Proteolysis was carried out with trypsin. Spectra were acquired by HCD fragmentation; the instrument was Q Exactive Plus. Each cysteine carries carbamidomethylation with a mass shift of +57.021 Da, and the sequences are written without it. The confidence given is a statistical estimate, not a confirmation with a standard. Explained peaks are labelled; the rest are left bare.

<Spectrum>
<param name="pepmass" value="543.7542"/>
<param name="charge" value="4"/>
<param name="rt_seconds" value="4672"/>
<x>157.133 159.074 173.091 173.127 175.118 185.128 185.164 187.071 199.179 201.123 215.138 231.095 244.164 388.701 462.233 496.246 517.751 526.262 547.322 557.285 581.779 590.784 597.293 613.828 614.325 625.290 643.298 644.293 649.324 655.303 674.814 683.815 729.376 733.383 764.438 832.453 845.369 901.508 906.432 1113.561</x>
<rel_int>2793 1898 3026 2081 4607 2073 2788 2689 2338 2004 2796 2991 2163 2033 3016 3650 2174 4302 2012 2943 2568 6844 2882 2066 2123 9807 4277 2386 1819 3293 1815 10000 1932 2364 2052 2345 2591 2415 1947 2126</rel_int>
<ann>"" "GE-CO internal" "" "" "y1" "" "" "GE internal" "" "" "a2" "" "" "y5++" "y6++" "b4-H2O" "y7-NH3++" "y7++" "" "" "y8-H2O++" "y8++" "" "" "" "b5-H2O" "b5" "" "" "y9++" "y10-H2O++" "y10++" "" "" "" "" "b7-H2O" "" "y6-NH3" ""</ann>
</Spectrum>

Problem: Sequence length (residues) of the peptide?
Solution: It contains 16 residues.

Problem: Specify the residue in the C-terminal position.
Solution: R = arginine.

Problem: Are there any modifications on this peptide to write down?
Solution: No, none.

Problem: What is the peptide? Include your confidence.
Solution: EIRDEYGEEQFMQWRR [99%]

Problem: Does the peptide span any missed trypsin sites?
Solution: Yes: after R3 and R15 (2 in all).